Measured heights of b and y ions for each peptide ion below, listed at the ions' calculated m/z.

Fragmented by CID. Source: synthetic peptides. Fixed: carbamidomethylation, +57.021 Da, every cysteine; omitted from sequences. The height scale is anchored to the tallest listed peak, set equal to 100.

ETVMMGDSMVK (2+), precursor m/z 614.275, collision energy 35
{231.098, 3} b2 / {246.181, 2} y2 / {290.144, 1} y5^2 / {330.166, 4} b3 / {377.222, 2} y3 / {449.695, 9} y8^2 / {461.206, 4} b4 / {464.254, 7} y4 / {499.229, 7} y9^2 / {549.753, 2} y10^2 /
{579.281, 7} y5 / {592.247, 9} b5 / {636.302, 100} y6 / {649.268, 1} b6 / {764.295, 1} b7 / {767.343, 50} y7 / {851.327, 1} b8 / {898.383, 30} y8 / {982.368, 2} b9 / {997.452, 12} y9 /
{1081.436, 6} b10 / {1098.499, 1} y10

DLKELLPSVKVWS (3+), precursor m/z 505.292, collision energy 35
{179.110, 1} b3^2 / {229.118, 1} b2 / {260.150, 1} y4^2 / {292.129, 1} y2 / {300.174, 1} b5^2 / {309.684, 1} y5^2 / {353.200, 1} y6^2 / {357.213, 16} b3 / {391.198, 1} y3 / {401.727, 100} y7^2 /
{405.242, 2} b7^2 / {448.758, 2} b8^2 / {458.269, 2} y8^2 / {486.256, 3} b4 / {498.292, 1} b9^2 / {519.293, 2} y4 / {562.340, 1} b10^2 / {579.332, 1} y10^2 / {599.340, 16} b5 / {611.874, 1} b11^2 /
{618.361, 2} y5 / {643.379, 2} y11^2 / {699.921, 1} y12^2 / {704.914, 6} b12^2 / {705.393, 9} y6 / {712.424, 51} b6 / {802.446, 11} y7 / {809.477, 1} b7 / {896.509, 1} b8 / {915.530, 1} y8 /
{995.577, 1} b9 / {1123.672, 1} b10

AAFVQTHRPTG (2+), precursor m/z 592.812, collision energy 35
{177.087, 1} y2 / {274.140, 35} y3 / {284.154, 1} y5^2 / {290.150, 42} b3 / {334.677, 1} y6^2 / {378.195, 1} b7^2 / {389.218, 23} b4 / {398.707, 6} y7^2 / {430.241, 62} y4 / {448.241, 36} y8^2 /
{456.246, 14} b8^2 / {504.772, 5} b9^2 / {517.277, 6} b5 / {521.775, 100} y9^2 / {555.296, 18} b10^2 / {557.294, 21} y10^2 / {567.300, 62} y5 / {618.325, 5} b6 / {668.347, 97} y6 / {755.383, 21} b7 /
{796.406, 100} y7 / {895.474, 28} y8 / {911.485, 86} b8 / {1008.537, 1} b9 / {1042.543, 6} y9 / {1113.580, 1} y10

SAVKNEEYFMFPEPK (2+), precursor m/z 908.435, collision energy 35
{258.145, 2} b3 / {373.208, 8} y3 / {379.688, 1} b7^2 / {386.240, 7} b4 / {448.223, 3} y7^2 / {461.219, 2} b8^2 / {470.261, 43} y4 / {500.283, 14} b5 / {534.753, 5} b9^2 / {594.276, 5} y9^2 /
{600.274, 6} b10^2 / {617.329, 37} y5 / {629.325, 9} b6 / {658.797, 3} y10^2 / {673.808, 2} b11^2 / {715.818, 6} y11^2 / {722.334, 5} b12^2 / {748.370, 25} y6 / {758.368, 12} b7 / {779.866, 54} y12^2 /
{829.400, 51} y13^2 / {835.382, 6} b14^2 / {895.438, 36} y7 / {921.431, 2} b8 / {1058.502, 39} y8 / {1068.500, 13} b9 / {1187.544, 40} y9 / {1199.540, 28} b10 / {1316.587, 37} y10 / {1346.609, 46} b11 /
{1430.630, 100} y11 / {1443.661, 3} b12 / {1558.725, 16} y12 / {1572.704, 30} b13 / {1657.793, 2} y13 / {1669.757, 1} b14

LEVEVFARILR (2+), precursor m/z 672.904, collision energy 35
{243.134, 18} b2 / {288.203, 4} y2 / {342.202, 7} b3 / {388.250, 6} y6^2 / {401.287, 9} y3 / {437.785, 67} y7^2 / {471.245, 11} b4 / {472.764, 6} b8^2 / {502.306, 7} y8^2 / {529.306, 3} b9^2 /
{551.840, 100} y9^2 / {557.388, 5} y4 / {570.313, 7} b5 / {616.362, 13} y10^2 / {628.425, 10} y5 / {717.382, 3} b6 / {775.494, 10} y6 / {788.419, 1} b7 / {874.562, 5} y7 / {944.520, 12} b8 /
{1003.605, 4} y8 / {1057.604, 10} b9 / {1102.673, 7} y9 / {1170.688, 49} b10 / {1231.716, 1} y10

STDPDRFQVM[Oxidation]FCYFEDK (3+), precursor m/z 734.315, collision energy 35
{262.140, 8} y2 / {304.114, 12} b3 / {336.651, 1} b6^2 / {351.161, 1} y5^2 / {391.182, 6} y3 / {401.167, 3} b4 / {410.185, 3} b7^2 / {431.176, 7} y6^2 / {474.215, 15} b8^2 / {504.710, 3} y7^2 /
{516.194, 4} b5 / {523.749, 18} b9^2 / {538.251, 17} y4 / {578.228, 27} y8^2 / {597.266, 35} b10^2 / {627.762, 17} y9^2 / {670.801, 21} b11^2 / {672.295, 12} b6 / {691.791, 15} y10^2 / {701.314, 24} y5 /
{750.816, 12} b12^2 / {765.326, 9} y11^2 / {819.363, 9} b7 / {832.348, 13} b13^2 / {843.376, 12} y12^2 / {861.345, 28} y6 / {900.890, 2} y13^2 / {905.882, 12} b14^2 / {947.422, 17} b8 / {970.403, 17} b15^2 /
{1008.413, 100} y7 / {1027.917, 7} b16^2 / {1046.490, 13} b9 / {1155.448, 23} y8 / {1193.526, 5} b10 / {1254.517, 9} y9 / {1340.594, 1} b11 / {1382.576, 1} y10 / {1529.644, 1} y11

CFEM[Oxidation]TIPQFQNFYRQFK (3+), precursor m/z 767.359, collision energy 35
{294.181, 1} y2 / {308.106, 5} b2 / {371.206, 1} y5^2 / {422.240, 1} y3 / {437.149, 6} b3 / {501.761, 3} y7^2 / {578.341, 1} y4 / {584.184, 5} b4 / {639.325, 4} y9^2 / {685.232, 3} b5 /
{703.354, 6} y10^2 / {741.404, 10} y5 / {751.881, 100} y11^2 / {798.316, 3} b6 / {808.423, 18} y12^2 / {858.946, 30} y13^2 / {888.473, 1} y6 / {895.369, 1} b7 / {932.464, 41} y14^2 / {939.919, 1} b14^2 /
{996.985, 84} y15^2 / {1002.516, 2} y7 / {1003.948, 2} b15^2 / {1023.427, 1} b8 / {1070.520, 6} y16^2 / {1077.482, 2} b16^2 / {1130.574, 1} y8 / {1170.496, 1} b9 / {1277.643, 1} y9 / {1298.554, 1} b10 /
{1405.701, 1} y10 / {1412.597, 1} b11 / {1502.754, 1} y11 / {1722.729, 1} b13

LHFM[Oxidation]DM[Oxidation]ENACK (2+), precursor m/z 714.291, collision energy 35
{251.150, 42} b2 / {307.143, 7} y2 / {311.137, 1} y5^2 / {330.644, 1} b5^2 / {378.181, 4} y3 / {398.219, 19} b3 / {404.162, 1} b6^2 / {442.168, 1} y7^2 / {492.223, 10} y4 / {515.686, 1} y8^2 /
{525.705, 2} b8^2 / {545.254, 6} b4 / {561.223, 6} b9^2 / {589.220, 8} y9^2 / {621.266, 6} y5 / {641.238, 4} b10^2 / {657.749, 53} y10^2 / {660.281, 23} b5 / {768.302, 26} y6 / {807.316, 4} b6 /
{883.328, 16} y7 / {936.359, 8} b7 / {1030.364, 20} y8 / {1050.402, 6} b8 / {1121.439, 11} b9 / {1177.432, 100} y9 / {1281.470, 9} b10

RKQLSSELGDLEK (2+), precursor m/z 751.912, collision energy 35
{276.155, 8} y2 / {285.203, 3} b2 / {389.239, 33} y3 / {402.211, 2} y7^2 / {413.262, 5} b3 / {415.230, 4} b7^2 / {471.772, 4} b8^2 / {489.243, 1} y9^2 / {500.283, 3} b9^2 / {504.266, 6} y4 /
{526.346, 10} b4 / {557.796, 38} b10^2 / {561.288, 19} y5 / {613.378, 12} b5 / {614.338, 15} b11^2 / {673.862, 5} y12^2 / {674.372, 29} y6 / {678.859, 40} b12^2 / {700.410, 8} b6 / {803.415, 5} y7 /
{829.453, 39} b7 / {890.447, 7} y8 / {942.537, 24} b8 / {977.479, 7} y9 / {999.558, 12} b9 / {1090.563, 5} y10 / {1114.585, 100} b10 / {1218.621, 3} y11 / {1227.669, 30} b11 / {1346.716, 4} y12 /
{1356.712, 31} b12

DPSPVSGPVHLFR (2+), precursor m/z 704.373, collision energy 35
{213.087, 1} b2 / {300.119, 1} b3 / {322.187, 2} y2 / {384.729, 1} y6^2 / {397.172, 1} b4 / {413.240, 1} y7^2 / {435.271, 2} y3 / {456.756, 3} y8^2 / {487.241, 1} b10^2 / {496.240, 1} b5 /
{506.290, 1} y9^2 / {543.783, 1} b11^2 / {554.817, 50} y10^2 / {572.330, 4} y4 / {583.272, 1} b6 / {598.333, 19} y11^2 / {617.317, 1} b12^2 / {640.294, 1} b7 / {646.859, 100} y12^2 / {671.399, 1} y5 /
{737.346, 1} b8 / {768.452, 6} y6 / {825.473, 10} y7 / {836.415, 1} b9 / {912.505, 15} y8 / {973.474, 1} b10 / {1011.573, 2} y9 / {1086.558, 1} b11 / {1108.626, 8} y10 / {1195.658, 1} y11 /
{1233.626, 1} b12 / {1292.711, 1} y12

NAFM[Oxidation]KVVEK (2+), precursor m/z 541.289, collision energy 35
{186.087, 20} b2 / {237.650, 1} y4^2 / {276.155, 38} y2 / {301.697, 1} y5^2 / {304.647, 1} b5^2 / {333.156, 46} b3 / {354.181, 1} b6^2 / {375.215, 61} y6^2 / {375.224, 61} y3 / {403.715, 1} b7^2 /
{468.236, 4} b8^2 / {474.292, 44} y4 / {480.191, 20} b4 / {602.387, 48} y5 / {608.286, 9} b5 / {707.354, 37} b6 / {749.423, 80} y6 / {806.423, 55} b7 / {896.491, 100} y7 / {935.466, 53} b8 /
{967.528, 3} y8

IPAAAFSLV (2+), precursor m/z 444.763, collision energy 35
{211.144, 1} b2 / {231.170, 5} y2 / {282.181, 1} b3 / {318.202, 5} y3 / {353.218, 1} b4 / {424.255, 14} b5 / {465.271, 15} y4 / {536.308, 1} y5 / {571.324, 11} b6 / {607.345, 1} y6 /
{658.356, 13} b7 / {678.382, 1} y7 / {771.440, 100} b8 / {775.435, 1} y8